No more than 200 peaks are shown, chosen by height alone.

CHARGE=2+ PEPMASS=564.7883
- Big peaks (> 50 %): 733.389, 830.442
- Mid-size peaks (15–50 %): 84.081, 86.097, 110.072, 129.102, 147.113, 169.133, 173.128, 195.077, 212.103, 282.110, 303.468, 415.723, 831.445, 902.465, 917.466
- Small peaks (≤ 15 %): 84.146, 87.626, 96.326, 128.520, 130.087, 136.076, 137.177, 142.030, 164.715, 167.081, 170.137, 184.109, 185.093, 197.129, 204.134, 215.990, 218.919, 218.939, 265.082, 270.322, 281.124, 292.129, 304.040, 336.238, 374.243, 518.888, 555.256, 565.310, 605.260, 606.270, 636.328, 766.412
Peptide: NPSPPFDQVK, probability 99%
Formula: C51H77N13O16
Calculated mass: 1127.5611 Da
Mass error: +0.8 ppm
Share of listed intensity explained: 54%
Taxon: Drosophila melanogaster
Measured neutral mass: 1127.562 Da
Order taken from the database: N1-P2, F6-D7, Q8-V9
Peak annotations: y(1) at 147.113, y(3) at 374.243, y(5) at 636.328, y(6) at 733.389, y(7) at 830.442, y(7)^2+ at 415.723, y(8) at 917.466, b(2) at 212.103, y(1)-18 at 129.102, y(1)-17 at 130.087, b(2)-17 at 195.077, b(3)-18 at 281.124, b(3)-17 at 282.110, a(2) at 184.109, internal PS-18 at 167.081, internal PS at 185.093, imm K-17 at 84.081, y(7) isotope at 831.445

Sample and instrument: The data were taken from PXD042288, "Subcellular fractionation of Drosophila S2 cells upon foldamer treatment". Sample: Drosophila melanogaster. Digest: trypsin. Run on Q Exactive HF, fragmented with HCD.